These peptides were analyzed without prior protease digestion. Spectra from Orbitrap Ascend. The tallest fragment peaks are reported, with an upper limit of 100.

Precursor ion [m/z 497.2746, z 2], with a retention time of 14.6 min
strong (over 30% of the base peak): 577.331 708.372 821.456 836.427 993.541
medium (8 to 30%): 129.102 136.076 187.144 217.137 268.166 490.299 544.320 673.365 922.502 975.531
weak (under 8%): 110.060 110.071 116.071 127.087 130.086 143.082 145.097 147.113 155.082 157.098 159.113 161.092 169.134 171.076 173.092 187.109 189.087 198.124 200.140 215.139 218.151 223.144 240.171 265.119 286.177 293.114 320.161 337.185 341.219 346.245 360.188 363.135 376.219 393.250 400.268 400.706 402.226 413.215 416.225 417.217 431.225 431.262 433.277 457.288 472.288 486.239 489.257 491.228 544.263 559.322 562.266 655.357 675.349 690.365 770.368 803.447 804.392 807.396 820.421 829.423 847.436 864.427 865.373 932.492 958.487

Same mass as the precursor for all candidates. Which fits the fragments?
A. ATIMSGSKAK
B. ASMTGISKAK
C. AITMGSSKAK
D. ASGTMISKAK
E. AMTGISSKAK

Best fit: A
Matched b and y ions stand at 13 for A, 6 for B, 10 for C, 6 for D and 6 for E.

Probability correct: 0.99
Fragment annotation:
  129.102 y1-H2O
  130.086 y1-NH3
  145.097 a2
  147.113 y1
  155.082 b2-H2O
  173.092 b2
  187.144 internal TI-CO
  200.140 y2-H2O
  215.139 internal TI
  218.151 y2
  268.166 b3-H2O
  286.177 b3
  346.245 y3
  360.188 internal SGSK
  363.135 internal MSGS
  402.226 y8-H2O++
  417.217 b4
  433.277 y4
  472.288 y5-H2O
  486.239 b5-H2O
  490.299 y5
  559.322 y6-H2O
  577.331 y6
  690.365 y7-H2O
  708.372 y7
  803.447 y8-H2O
  821.456 y8
  829.423 b9-H2O
  847.436 b9
  922.502 y9
  993.541 precursor
Likely also present: GVYESGPRK (2+), giving b2 157.098, b3 320.161, y3 400.268, y4 457.288, y5 544.320, y6 673.365, y7 836.427